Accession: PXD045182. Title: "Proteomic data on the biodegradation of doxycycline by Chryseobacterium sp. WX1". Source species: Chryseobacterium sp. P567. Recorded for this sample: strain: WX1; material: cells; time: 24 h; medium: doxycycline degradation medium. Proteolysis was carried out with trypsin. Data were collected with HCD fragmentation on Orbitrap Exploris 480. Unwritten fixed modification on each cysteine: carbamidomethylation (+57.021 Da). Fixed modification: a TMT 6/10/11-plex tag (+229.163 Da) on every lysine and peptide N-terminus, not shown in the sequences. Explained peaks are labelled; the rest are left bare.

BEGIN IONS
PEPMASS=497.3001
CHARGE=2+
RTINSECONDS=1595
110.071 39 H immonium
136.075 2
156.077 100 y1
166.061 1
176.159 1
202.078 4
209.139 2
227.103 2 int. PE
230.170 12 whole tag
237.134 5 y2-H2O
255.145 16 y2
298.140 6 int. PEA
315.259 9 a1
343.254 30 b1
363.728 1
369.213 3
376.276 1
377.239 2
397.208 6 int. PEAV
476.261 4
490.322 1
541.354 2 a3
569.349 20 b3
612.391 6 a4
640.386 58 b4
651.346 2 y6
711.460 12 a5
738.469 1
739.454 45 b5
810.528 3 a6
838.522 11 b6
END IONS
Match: LPEAVVH
How sure: 95%
Error: -0.1 ppm
Matched intensity: 94%
Cleavages seen: 5 of 6
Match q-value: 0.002
Precursor neutral mass: 992.586 Da
Order not shown by the fragments: P2-E3